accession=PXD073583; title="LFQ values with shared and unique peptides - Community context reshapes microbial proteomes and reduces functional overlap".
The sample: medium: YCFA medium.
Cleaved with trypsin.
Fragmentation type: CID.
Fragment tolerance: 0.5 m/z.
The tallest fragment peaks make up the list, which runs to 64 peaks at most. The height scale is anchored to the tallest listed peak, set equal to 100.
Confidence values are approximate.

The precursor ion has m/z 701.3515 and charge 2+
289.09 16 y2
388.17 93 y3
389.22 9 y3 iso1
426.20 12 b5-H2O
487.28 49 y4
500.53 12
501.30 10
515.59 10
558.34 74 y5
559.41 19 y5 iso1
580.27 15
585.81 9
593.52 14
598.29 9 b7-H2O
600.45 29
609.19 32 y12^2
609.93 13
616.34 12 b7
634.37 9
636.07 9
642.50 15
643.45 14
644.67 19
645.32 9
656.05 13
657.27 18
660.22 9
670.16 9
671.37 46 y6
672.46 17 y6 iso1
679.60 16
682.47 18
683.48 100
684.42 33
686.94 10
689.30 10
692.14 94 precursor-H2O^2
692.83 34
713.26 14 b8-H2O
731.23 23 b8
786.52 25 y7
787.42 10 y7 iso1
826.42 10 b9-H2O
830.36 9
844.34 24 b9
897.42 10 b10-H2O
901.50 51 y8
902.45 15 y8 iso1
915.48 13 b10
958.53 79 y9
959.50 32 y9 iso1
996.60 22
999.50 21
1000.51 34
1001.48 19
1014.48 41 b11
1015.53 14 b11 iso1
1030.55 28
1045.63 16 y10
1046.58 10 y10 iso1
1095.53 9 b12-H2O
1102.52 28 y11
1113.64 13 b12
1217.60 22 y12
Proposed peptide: IADGSGN(deam)DIAVVNR (confidence 99%)
PTMs: deamidation on N7; Monoisotopic mass: 1400.6896 Da; Error: -0.8 ppm; Cleavages seen: 11 of 13; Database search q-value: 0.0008; Source protein: Signal recognition particle protein (ffh, A0A1M5TCE0); Position in protein: 403-416; Measured neutral mass: 1400.688 Da